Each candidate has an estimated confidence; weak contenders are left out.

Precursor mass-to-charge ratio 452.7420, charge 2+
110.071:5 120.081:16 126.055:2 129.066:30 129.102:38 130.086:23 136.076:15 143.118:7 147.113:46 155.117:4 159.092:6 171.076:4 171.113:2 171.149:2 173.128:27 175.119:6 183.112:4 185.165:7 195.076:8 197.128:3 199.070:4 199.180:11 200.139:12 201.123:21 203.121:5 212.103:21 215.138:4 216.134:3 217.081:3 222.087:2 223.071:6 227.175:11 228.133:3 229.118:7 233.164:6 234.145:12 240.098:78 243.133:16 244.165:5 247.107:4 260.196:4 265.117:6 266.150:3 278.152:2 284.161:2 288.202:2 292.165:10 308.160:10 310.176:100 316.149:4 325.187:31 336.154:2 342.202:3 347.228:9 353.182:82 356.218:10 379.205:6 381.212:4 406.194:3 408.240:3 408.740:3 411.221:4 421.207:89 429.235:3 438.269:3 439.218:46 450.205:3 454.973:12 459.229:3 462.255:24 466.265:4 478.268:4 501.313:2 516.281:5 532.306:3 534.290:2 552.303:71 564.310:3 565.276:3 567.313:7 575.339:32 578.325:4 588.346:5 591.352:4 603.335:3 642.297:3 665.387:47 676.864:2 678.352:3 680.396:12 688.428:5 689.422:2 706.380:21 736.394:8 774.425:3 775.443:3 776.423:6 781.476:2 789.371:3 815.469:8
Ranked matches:
1. (pyro)-QQLLEYK [99%]
Formula: C42H65N9O13
Theoretical neutral mass: 903.4702 Da
Precursor mass error: -0.8 ppm
Bond coverage: 5 of 6
Order not fixed by the main ion series: Q1-Q2
Peak assignments:
129.102	y1-H2O
130.086	y1-NH3
136.076	Imm-Y
147.113	y1
199.180	LL-CO internal
212.103	a2
215.138	LE-CO internal
222.087	b2-H2O
223.071	b2-NH3
227.175	LL internal
240.098	b2
243.133	LE internal
292.165	y2-H2O
310.176	y2
325.187	a3
336.154	b3-NH3
353.182	b3
356.218	LLE internal
406.194	LEY internal
421.207	y3-H2O
438.269	a4
439.218	y3
466.265	b4
534.290	y4-H2O
552.303	y4
665.387	y5
776.423	y6-NH3

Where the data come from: The sample was obtained from Homo sapiens. Digest: trypsin. Frag. method: HCD.